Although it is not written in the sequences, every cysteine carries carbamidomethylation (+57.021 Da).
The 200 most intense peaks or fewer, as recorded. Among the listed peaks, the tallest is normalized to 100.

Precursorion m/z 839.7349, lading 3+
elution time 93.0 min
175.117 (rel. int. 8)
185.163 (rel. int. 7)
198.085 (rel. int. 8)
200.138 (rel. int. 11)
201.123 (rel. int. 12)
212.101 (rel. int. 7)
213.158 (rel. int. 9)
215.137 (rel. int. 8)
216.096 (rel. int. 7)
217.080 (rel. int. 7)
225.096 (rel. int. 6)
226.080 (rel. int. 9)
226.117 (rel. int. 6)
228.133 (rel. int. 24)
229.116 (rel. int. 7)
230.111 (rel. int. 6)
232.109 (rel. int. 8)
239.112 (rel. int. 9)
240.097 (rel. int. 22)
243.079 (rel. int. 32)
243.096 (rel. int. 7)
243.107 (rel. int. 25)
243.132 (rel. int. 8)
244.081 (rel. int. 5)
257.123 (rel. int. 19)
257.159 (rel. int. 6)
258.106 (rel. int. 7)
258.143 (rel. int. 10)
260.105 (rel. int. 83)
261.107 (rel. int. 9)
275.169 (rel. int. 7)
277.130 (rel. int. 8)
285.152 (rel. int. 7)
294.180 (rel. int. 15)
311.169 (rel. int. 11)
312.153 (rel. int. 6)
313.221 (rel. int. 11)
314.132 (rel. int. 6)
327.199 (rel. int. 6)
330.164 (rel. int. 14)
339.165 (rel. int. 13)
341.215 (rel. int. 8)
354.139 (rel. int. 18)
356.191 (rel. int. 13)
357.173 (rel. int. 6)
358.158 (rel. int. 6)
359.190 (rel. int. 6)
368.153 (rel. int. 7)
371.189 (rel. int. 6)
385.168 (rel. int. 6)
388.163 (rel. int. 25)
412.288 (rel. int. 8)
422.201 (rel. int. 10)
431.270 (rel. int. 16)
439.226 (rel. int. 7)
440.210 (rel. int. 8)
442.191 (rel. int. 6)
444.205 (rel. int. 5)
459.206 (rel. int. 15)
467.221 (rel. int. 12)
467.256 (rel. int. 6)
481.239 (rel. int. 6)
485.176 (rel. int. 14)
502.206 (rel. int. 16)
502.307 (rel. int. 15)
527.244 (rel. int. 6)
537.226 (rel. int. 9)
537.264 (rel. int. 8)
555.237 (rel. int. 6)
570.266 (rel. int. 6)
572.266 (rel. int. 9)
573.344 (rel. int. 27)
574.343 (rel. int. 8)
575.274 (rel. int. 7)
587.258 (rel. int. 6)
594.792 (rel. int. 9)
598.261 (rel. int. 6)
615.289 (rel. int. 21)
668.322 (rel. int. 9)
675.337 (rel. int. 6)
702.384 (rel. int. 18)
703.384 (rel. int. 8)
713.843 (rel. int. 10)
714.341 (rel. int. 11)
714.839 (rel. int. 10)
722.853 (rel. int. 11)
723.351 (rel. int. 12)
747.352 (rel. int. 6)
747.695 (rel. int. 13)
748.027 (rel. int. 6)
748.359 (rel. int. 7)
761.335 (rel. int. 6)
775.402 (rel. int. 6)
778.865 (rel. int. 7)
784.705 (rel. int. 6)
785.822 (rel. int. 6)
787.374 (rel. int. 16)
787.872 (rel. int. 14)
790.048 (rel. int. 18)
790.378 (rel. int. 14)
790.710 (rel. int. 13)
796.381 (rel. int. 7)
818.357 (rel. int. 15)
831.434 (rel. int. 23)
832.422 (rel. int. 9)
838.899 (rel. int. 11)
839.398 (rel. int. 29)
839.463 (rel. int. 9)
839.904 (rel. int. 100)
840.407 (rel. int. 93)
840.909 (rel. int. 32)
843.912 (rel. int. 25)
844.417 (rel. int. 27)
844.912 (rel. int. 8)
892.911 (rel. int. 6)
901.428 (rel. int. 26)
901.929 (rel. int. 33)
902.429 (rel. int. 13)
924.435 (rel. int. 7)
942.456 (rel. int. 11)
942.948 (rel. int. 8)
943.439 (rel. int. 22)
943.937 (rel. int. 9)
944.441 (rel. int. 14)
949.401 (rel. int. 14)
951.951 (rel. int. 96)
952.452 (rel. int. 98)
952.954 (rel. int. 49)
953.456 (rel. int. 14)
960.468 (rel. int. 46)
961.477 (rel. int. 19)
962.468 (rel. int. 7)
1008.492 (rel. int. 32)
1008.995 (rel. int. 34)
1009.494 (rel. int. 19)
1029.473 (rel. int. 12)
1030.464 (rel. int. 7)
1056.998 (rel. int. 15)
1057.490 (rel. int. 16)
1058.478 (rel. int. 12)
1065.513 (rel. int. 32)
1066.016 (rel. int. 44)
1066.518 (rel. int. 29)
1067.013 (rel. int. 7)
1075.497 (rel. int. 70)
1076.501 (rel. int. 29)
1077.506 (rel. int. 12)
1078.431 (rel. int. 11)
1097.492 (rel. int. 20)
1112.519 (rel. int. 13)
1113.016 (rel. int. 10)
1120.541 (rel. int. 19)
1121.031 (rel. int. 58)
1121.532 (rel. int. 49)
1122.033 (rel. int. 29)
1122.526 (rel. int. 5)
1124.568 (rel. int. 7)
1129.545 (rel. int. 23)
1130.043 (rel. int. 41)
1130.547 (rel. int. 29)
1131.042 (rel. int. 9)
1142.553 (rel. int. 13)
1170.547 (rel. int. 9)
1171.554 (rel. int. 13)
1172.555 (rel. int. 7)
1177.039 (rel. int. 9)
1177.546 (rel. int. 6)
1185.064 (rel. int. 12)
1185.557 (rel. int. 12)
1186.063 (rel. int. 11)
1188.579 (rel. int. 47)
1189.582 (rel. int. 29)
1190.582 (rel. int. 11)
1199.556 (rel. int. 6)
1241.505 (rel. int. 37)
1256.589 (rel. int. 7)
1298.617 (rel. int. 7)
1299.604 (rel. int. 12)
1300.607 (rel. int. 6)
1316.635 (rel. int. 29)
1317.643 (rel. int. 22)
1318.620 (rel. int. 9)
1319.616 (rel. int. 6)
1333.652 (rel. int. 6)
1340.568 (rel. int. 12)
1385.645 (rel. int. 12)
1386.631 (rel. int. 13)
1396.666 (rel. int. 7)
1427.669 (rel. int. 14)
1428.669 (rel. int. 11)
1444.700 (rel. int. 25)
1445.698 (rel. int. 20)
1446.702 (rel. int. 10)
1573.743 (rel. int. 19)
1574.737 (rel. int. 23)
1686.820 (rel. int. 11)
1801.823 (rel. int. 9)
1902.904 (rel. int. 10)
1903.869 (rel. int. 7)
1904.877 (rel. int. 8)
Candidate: MQQNITDLEQQLDEEEAARQK, 99%
PTMs: none
Monoisotopic mass: 2516.1813 Da
Cleavages seen: 18 of 20
Protein match: Myosin-9 (MYH9, A0A671YDP7)
Location: 967-987
Taxon: Sparus aurata
Order taken from the database: M1-Q2, Q20-K21
Assignments: 200.138 int. NI-CO, 201.123 int. DL-CO, 215.137 int. IT, 217.080 int. TD, 228.133 int. NI, 229.116 int. DL, 230.111 int. EQ-CO, 232.109 a2, 240.097 int. EQ-H2O, 243.079 b2-NH3, 243.107 int. QN, 243.132 int. LE, 257.123 int. QQ, 257.159 y2-H2O, 258.106 int. EQ, 258.143 y2-NH3, 260.105 b2, 261.107 b2 iso1, 275.169 y2, 312.153 int. ITD-H2O, 330.164 int. ITD, 356.191 int. QNI, 357.173 int. QLD, 358.158 int. DLE, 371.189 int. LEQ, 388.163 b3, 431.270 y3, 444.205 int. NITD, 459.206 int. TDLE, 485.176 b4-NH3, 502.206 b4, 502.307 y4, 573.344 y5, 574.343 y5 iso1, 594.792 y10++, 598.261 b5-NH3, 615.289 b5, 702.384 y6, 703.384 y6 iso1, 713.843 y12-H2O++, 714.341 y12-NH3++, 714.839 y12-NH3++ iso1, 722.853 y12++, 723.351 y12++ iso1, 778.865 y13-NH3++, 787.374 y13++, 787.872 y13++ iso1, 831.434 y7, 843.912 y14++, 844.417 y14++ iso1, 844.912 y14++ iso2, 892.911 y15-NH3++, 901.428 y15++, 901.929 y15++ iso1, 902.429 y15++ iso2, 942.456 y8-H2O, 943.439 y8-NH3, 944.441 y8-NH3 iso1, 951.951 y16++, 952.452 y16++ iso1, 952.954 y16++ iso2, 953.456 y16++ iso3, 960.468 y8, 961.477 y8 iso1, 1008.492 y17++, 1008.995 y17++ iso1, 1009.494 y17++ iso2, 1056.998 y18-NH3++, 1058.478 y9-NH3, 1065.513 y18++, 1066.016 y18++ iso1, 1066.518 y18++ iso2, 1067.013 y18++ iso3, 1075.497 y9, 1076.501 y9 iso1, 1077.506 y9 iso2, 1120.541 y19-H2O++, 1121.031 y19-NH3++, 1121.532 y19-NH3++ iso1, 1122.033 y19-NH3++ iso2, 1122.526 y19-NH3++ iso3, 1129.545 y19++, 1130.043 y19++ iso1, 1130.547 y19++ iso2, 1131.042 y19++ iso3, 1171.554 y10-NH3, 1172.555 y10-NH3 iso1, 1177.039 b20-H2O++, 1177.546 b20-H2O++ iso1, 1185.064 y20-NH3++, 1185.557 y20-NH3++ iso1, 1186.063 y20-NH3++ iso2, 1188.579 y10, 1189.582 y10 iso1, 1190.582 y10 iso2, 1298.617 y11-H2O, 1299.604 y11-NH3, 1300.607 y11-NH3 iso1, 1316.635 y11, 1317.643 y11 iso1, 1427.669 y12-NH3, 1428.669 y12-NH3 iso1, 1444.700 y12, 1445.698 y12 iso1, 1446.702 y12 iso2, 1573.743 y13, 1574.737 y13 iso1, 1686.820 y14, 1902.904 y16
Probable co-eluting peptide: SQQERDWVLNEFK/2 at m/z 839.91, with 216.096 b2, 294.180 y2, 537.264 y4, 1029.473 b8, 1142.553 b9, 1256.589 b10, 1385.645 b11

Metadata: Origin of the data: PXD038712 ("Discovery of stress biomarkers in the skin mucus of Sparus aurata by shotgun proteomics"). The sample material stems from Sparus aurata. The sample: material: skin mucus; treatment: hypoxia. Peptides were produced with trypsin as the protease. The mass spectrometer used for acquisition was Q Exactive.